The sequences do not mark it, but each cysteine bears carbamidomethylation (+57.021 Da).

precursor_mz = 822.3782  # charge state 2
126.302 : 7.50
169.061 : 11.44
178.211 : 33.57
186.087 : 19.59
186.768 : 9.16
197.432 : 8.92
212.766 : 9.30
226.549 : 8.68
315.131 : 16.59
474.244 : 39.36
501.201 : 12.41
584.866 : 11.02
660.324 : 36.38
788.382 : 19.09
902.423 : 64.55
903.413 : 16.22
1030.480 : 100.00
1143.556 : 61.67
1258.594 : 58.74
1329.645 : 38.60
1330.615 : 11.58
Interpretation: ANEADLQNQWANNR (99%)
Modified residues: none | Explained intensity: 80% | Backbone bonds with an ion: 9 of 13 | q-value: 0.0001 | Species: Trichoplusia ni
Assigned peaks:
474.244,y4+
660.324,y5+ +W
788.382,y6+ +Q
902.423,y7+ +N
1030.480,y8+ +Q
1143.556,y9+ +L
1258.594,y10+ +D
1329.645,y11+ +A
186.087,b2+ +AN
315.131,b3+ +E
501.201,b5+ +AD
169.061,b2-NH3+

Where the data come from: Organisms in this study: Spodoptera frugiperda and Trichoplusia ni. Sample conditions: strain: High Five; material: cells; extract: tryptic peptides, high pH reversed-phase prefractionated; method: MaxQuant Andromeda peak list, HCD FTMS. The digesting enzyme was trypsin. Multiply charged fragments may be listed at their singly charged m/z, since the data were charge-deconvoluted.